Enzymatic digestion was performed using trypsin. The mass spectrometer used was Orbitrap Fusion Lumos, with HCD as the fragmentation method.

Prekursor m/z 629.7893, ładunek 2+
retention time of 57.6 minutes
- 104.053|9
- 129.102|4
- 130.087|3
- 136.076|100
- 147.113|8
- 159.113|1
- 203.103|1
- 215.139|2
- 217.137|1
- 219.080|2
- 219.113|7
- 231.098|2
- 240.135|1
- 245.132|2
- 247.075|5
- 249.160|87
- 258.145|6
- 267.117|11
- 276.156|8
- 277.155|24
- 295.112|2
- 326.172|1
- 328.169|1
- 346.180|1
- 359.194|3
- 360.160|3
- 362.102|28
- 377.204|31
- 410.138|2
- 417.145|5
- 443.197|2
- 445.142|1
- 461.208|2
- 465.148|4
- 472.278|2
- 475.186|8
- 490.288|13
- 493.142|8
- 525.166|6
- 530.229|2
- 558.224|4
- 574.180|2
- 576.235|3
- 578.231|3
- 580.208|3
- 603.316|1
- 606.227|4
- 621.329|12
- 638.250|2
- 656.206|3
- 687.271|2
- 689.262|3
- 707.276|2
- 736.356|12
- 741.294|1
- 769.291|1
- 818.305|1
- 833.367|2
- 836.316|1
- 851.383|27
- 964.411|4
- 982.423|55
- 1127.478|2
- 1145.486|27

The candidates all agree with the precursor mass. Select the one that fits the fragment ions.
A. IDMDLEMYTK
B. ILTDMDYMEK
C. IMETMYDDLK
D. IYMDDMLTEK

Answer: D (IYMDDMLTEK). Totals of matched b and y ions: 4 for A, 3 for B, 4 for C and 12 for D.

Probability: 99%
Identified fragments:
- imm(M), 104.05
- y1-18, 129.10
- y1-17, 130.09
- imm(Y), 136.08
- y1, 147.11
- int TE-28, 203.10
- int LT, 215.14
- int ML-28, 217.14
- int MD-28, 219.08
- int TE, 231.10
- int ML, 245.13
- int MD, 247.08
- a2, 249.16
- y2-18, 258.15
- int YM-28, 267.12
- y2, 276.16
- b2, 277.16
- int YM, 295.11
- int MLT-18, 328.17
- int MLT, 346.18
- y3-18, 359.19
- int DML, 360.16
- int MDD, 362.10
- y3, 377.20
- int YMD, 410.14
- int DMLT, 461.21
- y4-18, 472.28
- int DDML, 475.19
- y4, 490.29
- int MDDM, 493.14
- int YMDD, 525.17
- y5-18, 603.32
- y5, 621.33
- b5, 638.25
- y6, 736.36
- a6, 741.29
- b6, 769.29
- y7-18, 833.37
- y7, 851.38
- y8-18, 964.41
- y8, 982.42
- y9-18, 1127.48
- y9, 1145.49